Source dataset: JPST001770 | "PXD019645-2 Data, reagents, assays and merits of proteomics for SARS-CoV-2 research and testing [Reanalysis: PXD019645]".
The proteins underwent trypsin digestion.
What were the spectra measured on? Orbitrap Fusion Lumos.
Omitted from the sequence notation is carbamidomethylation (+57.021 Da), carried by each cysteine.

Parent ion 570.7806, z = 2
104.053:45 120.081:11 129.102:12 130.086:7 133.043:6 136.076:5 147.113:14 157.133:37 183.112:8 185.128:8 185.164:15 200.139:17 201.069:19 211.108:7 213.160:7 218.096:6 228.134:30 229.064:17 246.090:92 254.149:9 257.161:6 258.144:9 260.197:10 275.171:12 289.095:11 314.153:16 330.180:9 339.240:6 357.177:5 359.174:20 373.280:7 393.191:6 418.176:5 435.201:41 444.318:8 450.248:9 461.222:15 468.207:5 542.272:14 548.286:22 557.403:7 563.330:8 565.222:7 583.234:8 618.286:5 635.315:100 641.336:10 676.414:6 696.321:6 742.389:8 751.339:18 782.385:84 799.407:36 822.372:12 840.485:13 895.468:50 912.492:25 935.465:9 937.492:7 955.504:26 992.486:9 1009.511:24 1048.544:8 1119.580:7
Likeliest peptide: MNLFSLCQK
Match probability: 0.99
Elemental formula: C49H81N13O14S2; Mass error: -0.1 ppm; Share of listed intensity explained: 59%; Backbone bonds with an ion: 8 of 8; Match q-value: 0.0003; Neutral mass: 1139.547 Da; Order not shown by the fragments: none
Identified fragments:
104.053 45 Imm-M
120.081 11 Imm-F
129.102 12 y1-H2O
130.086 7 y1-NH3
133.043 6 Imm-C(cam)
136.076 5 unknown
147.113 14 y1
157.133 37 unknown
183.112 8 unknown
185.128 8 unknown
185.164 15 unknown
200.139 17 internal NL-CO
201.069 19 unknown
211.108 7 unknown
213.160 7 unknown
218.096 6 a2
228.134 30 internal NL
229.064 17 b2-NH3
246.090 92 b2
254.149 9 unknown
257.161 6 y2-H2O
258.144 9 y2-NH3
260.197 10 unknown
275.171 12 y2
289.095 11 internal CQ
314.153 16 unknown
330.180 9 unknown
339.240 6 unknown
357.177 5 unknown
359.174 20 b3
373.280 7 unknown
393.191 6 unknown
418.176 5 y3-NH3
435.201 41 y3
444.318 8 unknown
450.248 9 unknown
461.222 15 unknown
468.207 5 unknown
542.272 14 unknown
548.286 22 y4
557.403 7 unknown
563.330 8 unknown
565.222 7 unknown
583.234 8 unknown
618.286 5 y5-NH3
635.315 100 y5
641.336 10 unknown
676.414 6 unknown
696.321 6 unknown
742.389 8 unknown
751.339 18 unknown
782.385 84 y6
799.407 36 unknown
822.372 12 unknown
840.485 13 unknown
895.468 50 y7
912.492 25 unknown
935.465 9 unknown
937.492 7 unknown
955.504 26 unknown
992.486 9 y8-NH3
1009.511 24 y8
1048.544 8 unknown
1119.580 7 unknown